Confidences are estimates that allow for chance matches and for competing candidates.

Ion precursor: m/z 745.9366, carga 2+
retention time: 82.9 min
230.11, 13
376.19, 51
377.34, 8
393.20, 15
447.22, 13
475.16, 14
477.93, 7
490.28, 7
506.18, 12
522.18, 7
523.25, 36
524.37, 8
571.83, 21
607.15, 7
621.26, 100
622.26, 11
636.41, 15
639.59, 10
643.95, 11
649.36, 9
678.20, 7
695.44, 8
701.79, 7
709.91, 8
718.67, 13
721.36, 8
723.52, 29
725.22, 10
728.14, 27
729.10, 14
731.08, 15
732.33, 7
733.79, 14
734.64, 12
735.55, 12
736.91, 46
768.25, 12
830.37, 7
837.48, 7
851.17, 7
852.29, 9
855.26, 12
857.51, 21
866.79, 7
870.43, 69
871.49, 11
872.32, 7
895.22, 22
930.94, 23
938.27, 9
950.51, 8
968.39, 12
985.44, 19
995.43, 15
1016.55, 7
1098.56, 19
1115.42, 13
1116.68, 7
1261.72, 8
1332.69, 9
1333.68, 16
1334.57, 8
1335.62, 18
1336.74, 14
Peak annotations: {"y1": 376.19, "y1 M+1": 377.34, "b1": 393.20, "b2": 506.18, "y2": 523.25, "y2 M+1": 524.37, "b3": 621.26, "b3 M+1": 622.26, "y3": 636.41, "y4": 723.52, "p-H2O++": 736.91, "b4": 768.25, "b5-H2O": 837.48, "b5": 855.26, "y5": 870.43, "y5 M+1": 871.49, "b6-H2O": 950.51, "b6": 968.39, "y6": 985.44, "y7": 1098.56, "b7": 1115.42}
Proposed peptides:
1. (tmt)-YLDFSLFK(tmt) 0.99
Modified residues: a TMT 6/10/11-plex tag on the N-terminus and a TMT 6/10/11-plex tag on K8
Calculated mass: 1489.8586 Da
Mass error: -0.0 ppm
Bond coverage: 7 of 7
From protein: Monocarboxylate transporter 2 (SLC16A7, O60669)
Residues: 236-243
Organism: Homo sapiens

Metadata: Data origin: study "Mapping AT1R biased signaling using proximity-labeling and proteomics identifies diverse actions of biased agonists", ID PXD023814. The origin of the sample is Homo sapiens. Experimental condition: material: cells (streptavidin-enriched proximity-labeled proteins); genotype: doxycycline-inducible AT1R-APEX overexpression; extract: biotin-streptavidin enrichment; method: TMT multiplexed labeling, Orbitrap. Proteins were subjected to digestion with trypsin. Fragmentation type: CID. MS2 resolution: low (0.5 m/z tolerance).